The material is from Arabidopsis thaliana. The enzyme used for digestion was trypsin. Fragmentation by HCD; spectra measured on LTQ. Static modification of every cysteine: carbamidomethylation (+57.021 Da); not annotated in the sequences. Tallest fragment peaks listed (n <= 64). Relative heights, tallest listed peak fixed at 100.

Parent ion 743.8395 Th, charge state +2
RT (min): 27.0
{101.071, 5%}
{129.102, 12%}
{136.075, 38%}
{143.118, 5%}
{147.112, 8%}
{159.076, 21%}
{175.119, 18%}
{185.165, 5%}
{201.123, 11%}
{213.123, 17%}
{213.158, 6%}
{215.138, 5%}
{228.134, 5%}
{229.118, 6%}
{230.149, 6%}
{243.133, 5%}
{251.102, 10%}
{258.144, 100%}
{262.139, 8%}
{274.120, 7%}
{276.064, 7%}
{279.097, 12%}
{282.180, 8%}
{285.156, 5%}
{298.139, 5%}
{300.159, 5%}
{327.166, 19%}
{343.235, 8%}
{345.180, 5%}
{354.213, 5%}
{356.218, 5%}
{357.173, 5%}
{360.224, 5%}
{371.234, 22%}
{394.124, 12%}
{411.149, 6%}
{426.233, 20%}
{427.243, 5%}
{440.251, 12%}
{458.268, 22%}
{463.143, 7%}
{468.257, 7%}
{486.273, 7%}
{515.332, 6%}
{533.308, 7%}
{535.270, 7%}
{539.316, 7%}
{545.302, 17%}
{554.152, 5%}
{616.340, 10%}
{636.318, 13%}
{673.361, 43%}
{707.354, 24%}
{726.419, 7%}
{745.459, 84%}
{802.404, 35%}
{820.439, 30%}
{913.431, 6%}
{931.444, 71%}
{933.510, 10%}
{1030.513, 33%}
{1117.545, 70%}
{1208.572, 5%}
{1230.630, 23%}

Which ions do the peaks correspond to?
y1 +K (147.112), y2 +D (262.139), y5 +SSV (535.270), y6 +T (636.318), y7 +A (707.354), y8 +L (820.439), y11 +DCI (1208.572), b2 +YD (279.097), b3 +D (394.124), b4 +C (554.152), y1-H2O (129.102), y7-H2O²⁺ (345.180), a2 (251.102), Y immonium (136.075)

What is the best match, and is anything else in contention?
- YDDCILATSSVDK, probability 0.99
Further peaks fit a co-eluting peptide: TGVLSVEEGASSPVR (2+, m/z 744.39): b2 (159.076), y1 (175.119), b3 (258.144), y4 (458.268), y5 (545.302), y6 (616.340), y7 (673.361), y8 (802.404), y9 (931.444), y10 (1030.513), y11 (1117.545), y12 (1230.630)